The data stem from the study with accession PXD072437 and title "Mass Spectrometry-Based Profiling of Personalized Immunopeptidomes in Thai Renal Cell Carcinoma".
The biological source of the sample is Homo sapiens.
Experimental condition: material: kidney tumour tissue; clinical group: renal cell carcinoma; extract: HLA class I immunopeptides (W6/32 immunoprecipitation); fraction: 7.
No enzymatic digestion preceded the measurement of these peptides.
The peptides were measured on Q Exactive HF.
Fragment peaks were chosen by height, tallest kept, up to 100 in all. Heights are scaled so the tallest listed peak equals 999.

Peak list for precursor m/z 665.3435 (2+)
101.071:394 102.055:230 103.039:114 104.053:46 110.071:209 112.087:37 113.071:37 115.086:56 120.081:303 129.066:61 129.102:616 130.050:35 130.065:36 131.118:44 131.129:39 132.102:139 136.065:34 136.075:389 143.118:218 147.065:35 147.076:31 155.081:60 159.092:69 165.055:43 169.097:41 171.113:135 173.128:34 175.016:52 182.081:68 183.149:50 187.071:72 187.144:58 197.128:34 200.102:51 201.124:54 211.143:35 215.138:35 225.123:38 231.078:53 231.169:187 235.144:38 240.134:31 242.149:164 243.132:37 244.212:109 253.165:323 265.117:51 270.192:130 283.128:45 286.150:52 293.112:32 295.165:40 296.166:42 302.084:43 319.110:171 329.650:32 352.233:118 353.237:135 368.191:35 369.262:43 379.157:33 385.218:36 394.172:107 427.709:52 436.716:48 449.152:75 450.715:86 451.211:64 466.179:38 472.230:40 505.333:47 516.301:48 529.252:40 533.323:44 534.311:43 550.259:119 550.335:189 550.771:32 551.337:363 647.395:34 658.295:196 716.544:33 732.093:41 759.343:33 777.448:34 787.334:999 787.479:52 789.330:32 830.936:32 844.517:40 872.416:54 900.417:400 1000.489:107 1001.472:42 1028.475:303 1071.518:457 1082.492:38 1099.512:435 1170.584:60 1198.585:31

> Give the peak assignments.
immonium Q (101.071), immonium E (102.055), immonium R-NH3 (112.087), y1 (132.102), immonium W (159.092), y2 (231.169), b2 (286.150), b5 2+ (329.650), b6 2+ (394.172), b7 2+ (450.715), b3 (472.230), b4 (529.252), b9 2+ (550.259), b5 (658.295), a6 (759.343), b6 (787.334), b7 (900.417), a8 (1000.489), b8 (1028.475), a9 (1071.518), b9-NH3 (1082.492), b9 (1099.512), a10 (1170.584), b10 (1198.585)

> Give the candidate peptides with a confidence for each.
REWGEELQAVL [firm, 99%]

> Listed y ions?
y1 and y2.

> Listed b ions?
b2, b3, b4, b5, b6, b7, b8, b9 and b10.

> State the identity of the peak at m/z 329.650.
m/z 329.650: b5 2+, the first 5 residues (REWGE), charge 2+.

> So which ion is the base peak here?
It is b6 at m/z 787.334: the first 6 residues (REWGEE), charge 1+.